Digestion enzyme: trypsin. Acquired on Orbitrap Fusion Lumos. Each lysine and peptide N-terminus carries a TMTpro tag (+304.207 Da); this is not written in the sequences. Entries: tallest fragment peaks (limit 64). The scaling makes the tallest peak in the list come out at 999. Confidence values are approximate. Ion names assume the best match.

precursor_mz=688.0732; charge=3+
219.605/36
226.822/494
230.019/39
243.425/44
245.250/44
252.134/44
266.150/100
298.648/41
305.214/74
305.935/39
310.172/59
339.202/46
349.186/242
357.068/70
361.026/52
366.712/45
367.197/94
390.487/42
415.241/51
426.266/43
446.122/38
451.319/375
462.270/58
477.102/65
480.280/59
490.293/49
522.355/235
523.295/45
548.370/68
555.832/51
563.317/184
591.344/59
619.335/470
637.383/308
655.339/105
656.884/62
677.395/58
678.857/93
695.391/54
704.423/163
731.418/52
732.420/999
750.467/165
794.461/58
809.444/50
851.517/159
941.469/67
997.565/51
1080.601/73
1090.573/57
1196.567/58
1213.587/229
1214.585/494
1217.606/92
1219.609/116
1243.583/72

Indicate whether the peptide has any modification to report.
No reportable modification.

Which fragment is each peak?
{"int(PPA)": 266.150, "tag ion": 305.214, "int(PPAT)": 367.197, "y1": 451.319, "int(PPATI)": 480.280, "b2": 490.293, "y2": 522.355, "a3": 591.344, "b3": 619.335, "y3": 637.383, "a4": 704.423, "b4": 732.420, "y4": 750.467, "y5": 851.517, "b7": 997.565, "b8-H2O": 1080.601}

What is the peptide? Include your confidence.
GQEIPPATITLDAK
Est. probability: 99%